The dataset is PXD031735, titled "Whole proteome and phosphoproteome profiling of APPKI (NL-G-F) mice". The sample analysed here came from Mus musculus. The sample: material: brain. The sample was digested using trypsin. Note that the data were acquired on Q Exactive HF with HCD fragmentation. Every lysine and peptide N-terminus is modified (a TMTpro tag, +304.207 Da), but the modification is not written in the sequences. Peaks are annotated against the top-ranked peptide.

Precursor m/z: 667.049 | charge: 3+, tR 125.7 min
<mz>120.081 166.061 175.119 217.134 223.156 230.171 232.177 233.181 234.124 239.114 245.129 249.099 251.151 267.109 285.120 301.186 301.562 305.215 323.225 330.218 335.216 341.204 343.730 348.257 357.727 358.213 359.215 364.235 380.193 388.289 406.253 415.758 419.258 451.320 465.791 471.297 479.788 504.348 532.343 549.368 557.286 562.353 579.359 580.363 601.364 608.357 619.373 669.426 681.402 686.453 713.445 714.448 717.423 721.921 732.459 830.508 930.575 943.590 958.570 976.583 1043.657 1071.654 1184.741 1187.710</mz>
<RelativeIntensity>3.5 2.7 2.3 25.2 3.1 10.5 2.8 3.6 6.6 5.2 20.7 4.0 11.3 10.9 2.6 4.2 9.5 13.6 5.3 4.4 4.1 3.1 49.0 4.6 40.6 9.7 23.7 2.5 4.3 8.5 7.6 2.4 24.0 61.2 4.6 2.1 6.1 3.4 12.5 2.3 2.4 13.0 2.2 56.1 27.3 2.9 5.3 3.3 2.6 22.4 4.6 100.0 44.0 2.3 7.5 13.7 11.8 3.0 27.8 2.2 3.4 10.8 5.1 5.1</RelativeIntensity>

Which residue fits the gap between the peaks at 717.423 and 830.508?
The residue matching the gap of 113.085 is leucine or isoleucine (L/I), residue mass 113.084.

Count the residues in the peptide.
11 amino acid residues.

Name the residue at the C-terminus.
Lysine (K).

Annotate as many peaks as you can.
y1 +K 451.320 | y2 +E 580.363 | y3 +H 717.423 | y3²⁺ 359.215 | y4 +L 830.508 | y4²⁺ 415.758 | y5 +I 943.590 | y7 +PF 1187.710 | b1 +N 419.258 | b2 +L 532.343 | y2-H2O 562.353 | b3-H3PO4 601.364 | b4-H3PO4 714.448 | b6-H3PO4 958.570 | b7-H3PO4 1071.654 | b8-H3PO4 1184.741 | a2 504.348 | int(PF-CO) 217.134 | int(LH-CO) 223.156 | int(HE-CO) 239.114 | int(PF) 245.129 | int(HE-H2O) 249.099 | int(LH) 251.151 | int(HE) 267.109 | int(LPF) 358.213 | int(ILH) 364.235 | int(LHE) 380.193 | int(LPFI) 471.297 | int(PFILH) 608.357 | imm. F 120.081 | intact tag 305.215

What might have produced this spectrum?
NLS[+79.9663]LPFILHEK
Est. probability: 0.99

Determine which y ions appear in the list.
y1, y2, y3, y4, y5 and y7.